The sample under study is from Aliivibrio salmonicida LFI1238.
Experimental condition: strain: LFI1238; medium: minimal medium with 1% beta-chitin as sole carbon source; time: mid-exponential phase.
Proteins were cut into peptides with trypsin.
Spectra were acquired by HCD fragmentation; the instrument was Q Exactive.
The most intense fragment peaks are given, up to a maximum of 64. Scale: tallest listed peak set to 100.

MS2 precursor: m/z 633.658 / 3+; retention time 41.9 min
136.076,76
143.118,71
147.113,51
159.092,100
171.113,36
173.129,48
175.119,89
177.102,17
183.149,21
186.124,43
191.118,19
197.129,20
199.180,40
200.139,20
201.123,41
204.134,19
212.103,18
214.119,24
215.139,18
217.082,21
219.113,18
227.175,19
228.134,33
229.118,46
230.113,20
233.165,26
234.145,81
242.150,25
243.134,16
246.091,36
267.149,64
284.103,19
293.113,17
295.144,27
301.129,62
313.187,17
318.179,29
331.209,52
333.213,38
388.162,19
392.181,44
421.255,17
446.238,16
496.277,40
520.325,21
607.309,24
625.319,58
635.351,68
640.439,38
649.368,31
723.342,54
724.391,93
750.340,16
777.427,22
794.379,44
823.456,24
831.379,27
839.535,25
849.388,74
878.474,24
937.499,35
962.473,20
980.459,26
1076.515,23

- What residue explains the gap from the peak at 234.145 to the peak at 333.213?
  Spacing 99.068 -> valine (V), residue mass 99.068.

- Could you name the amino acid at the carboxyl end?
  Lysine, i.e. K.

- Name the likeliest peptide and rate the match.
  YHSLSGFGLNVVEYVSK
How sure: 99%

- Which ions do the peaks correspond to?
  724.391: y6+ | 234.145: y2+ | 136.076: imm. Y | 849.388: b8+ | 301.129: b2+ | 625.319: y5+ | 147.113: y1+ | 392.181: internal-VEY | 496.277: y4+ | 333.213: y3+ | 937.499: y8+ | 318.179: internal-FGL | 831.379: b8-H2O+ | 823.456: y7+ | 607.309: y5-H2O+ | 1076.515: b10+ | 962.473: b9+ | 388.162: b3+ | 313.187: internal-NVV

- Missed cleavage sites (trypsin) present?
  No, none.

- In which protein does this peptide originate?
  3,4-dihydroxy-2-butanone 4-phosphate synthase (ribBA, B6EI98), residues 353 to 369.